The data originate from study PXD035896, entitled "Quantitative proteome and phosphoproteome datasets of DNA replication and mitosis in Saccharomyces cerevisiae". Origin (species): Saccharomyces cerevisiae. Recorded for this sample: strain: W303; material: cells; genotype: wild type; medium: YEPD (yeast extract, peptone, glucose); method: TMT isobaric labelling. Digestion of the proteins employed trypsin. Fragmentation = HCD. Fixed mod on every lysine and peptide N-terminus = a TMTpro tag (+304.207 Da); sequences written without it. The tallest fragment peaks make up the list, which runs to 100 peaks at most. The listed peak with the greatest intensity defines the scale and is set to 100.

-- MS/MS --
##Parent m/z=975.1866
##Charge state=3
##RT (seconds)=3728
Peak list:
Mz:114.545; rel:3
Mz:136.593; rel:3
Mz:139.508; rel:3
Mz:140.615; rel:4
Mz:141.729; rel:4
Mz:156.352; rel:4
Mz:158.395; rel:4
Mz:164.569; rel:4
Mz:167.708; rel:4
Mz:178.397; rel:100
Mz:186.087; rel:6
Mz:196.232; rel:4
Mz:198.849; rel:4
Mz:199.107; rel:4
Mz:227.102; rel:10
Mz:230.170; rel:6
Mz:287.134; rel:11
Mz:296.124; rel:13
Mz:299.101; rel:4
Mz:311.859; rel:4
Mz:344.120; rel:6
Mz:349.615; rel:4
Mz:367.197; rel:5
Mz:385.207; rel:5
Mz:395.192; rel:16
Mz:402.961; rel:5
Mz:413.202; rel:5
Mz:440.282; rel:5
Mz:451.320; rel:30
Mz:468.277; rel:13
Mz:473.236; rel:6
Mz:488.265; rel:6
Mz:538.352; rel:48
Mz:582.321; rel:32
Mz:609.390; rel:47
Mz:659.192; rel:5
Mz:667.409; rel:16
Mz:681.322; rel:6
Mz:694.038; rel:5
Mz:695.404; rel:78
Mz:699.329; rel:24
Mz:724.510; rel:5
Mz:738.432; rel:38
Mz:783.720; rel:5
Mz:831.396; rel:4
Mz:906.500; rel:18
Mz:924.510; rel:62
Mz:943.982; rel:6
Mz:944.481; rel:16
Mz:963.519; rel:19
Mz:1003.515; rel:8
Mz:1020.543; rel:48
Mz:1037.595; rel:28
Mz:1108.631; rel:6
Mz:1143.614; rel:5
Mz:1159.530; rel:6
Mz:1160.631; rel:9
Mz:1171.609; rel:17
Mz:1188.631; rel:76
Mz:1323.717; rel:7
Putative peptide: YNLPNGGPAPESVTNAIWEASK
Confidence: 0.99
Modifications: only the fixed ones
Calculated mass: 2922.5373 Da
Precursor error: +0.2 ppm
Bonds covered: 15 of 21
Source protein: Phosphoglucomutase 1 (PGM1, P33401)
Location: 134-155
Taxon: Saccharomyces cerevisiae
Observed mass: 2922.538 Da
Fragment matches: b3 at 695.40 | b9 at 1188.63 | y5 at 924.51 | y2 at 538.35 | b7 at 1020.54 | y3 at 609.39 | y4 at 738.43 | b2 at 582.32 | y1 at 451.32 | y6 at 1037.60 | b6 at 963.52 | b5 at 906.50 | y20²⁺ at 1171.61 | int. PAPE at 395.19 | a3 at 667.41 | b1 at 468.28 | int. TNA at 287.13 | int. PE at 227.10 | a9 at 1160.63 | b7-NH3 at 1003.52 | y9 at 1323.72 | y7 at 1108.63 | int. NA at 186.09 | int. PESV at 413.20 | a1 at 440.28 | int. PE-CO at 199.11